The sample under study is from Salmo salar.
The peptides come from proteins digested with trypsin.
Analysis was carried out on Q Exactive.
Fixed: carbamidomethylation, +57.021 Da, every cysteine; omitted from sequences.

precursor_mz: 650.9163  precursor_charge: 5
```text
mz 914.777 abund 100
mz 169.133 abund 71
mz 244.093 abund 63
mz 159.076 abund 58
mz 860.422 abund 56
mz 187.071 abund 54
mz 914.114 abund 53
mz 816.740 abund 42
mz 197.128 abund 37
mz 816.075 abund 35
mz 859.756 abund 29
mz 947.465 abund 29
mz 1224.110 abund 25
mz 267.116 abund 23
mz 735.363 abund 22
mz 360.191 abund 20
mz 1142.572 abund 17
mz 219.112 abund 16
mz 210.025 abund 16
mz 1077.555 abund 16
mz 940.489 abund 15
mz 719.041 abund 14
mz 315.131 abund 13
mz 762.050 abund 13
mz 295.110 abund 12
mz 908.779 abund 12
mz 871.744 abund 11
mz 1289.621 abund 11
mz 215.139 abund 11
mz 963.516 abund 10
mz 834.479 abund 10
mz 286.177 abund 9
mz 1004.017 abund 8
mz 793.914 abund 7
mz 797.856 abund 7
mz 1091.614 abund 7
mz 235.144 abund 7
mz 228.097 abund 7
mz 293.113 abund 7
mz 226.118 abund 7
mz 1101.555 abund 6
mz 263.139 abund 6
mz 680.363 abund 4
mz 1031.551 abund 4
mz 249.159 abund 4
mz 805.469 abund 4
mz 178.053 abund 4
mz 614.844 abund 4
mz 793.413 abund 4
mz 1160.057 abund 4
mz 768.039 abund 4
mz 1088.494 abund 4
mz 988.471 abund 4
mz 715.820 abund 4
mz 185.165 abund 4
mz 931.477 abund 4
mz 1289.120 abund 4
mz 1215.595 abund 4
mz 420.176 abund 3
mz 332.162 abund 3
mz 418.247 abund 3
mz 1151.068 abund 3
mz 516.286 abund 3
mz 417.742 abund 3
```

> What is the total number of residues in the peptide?
The peptide has 27 residues.

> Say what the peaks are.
{"159.076": "a2+", "187.071": "b2+", "197.128": "y3++", "226.118": "int(GAP)", "244.093": "b3+", "315.131": "b4+", "332.162": "int(PSF)", "360.191": "int(PVY)", "417.742": "y7++", "614.844": "y10++", "680.363": "y11++", "793.413": "y13++", "816.075": "y19+++", "834.479": "y7+", "859.756": "y20+++", "914.114": "y21+++", "931.477": "y15-NH3++", "963.516": "y8+", "1004.017": "y16++", "1077.555": "y17++", "1091.614": "y9+", "1289.120": "y20++"}

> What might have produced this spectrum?
DAGAPVYMYEFQHRPEMHKETRPSFVK
Estimated confidence: 0.99

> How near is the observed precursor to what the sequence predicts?
Theory gives m/z 650.9170; the error is then -1.1 ppm.

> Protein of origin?
Carboxylic ester hydrolase (ces3, A0A1S3KM69), residues 436 to 462 (not unique: other genes encoding it, 1).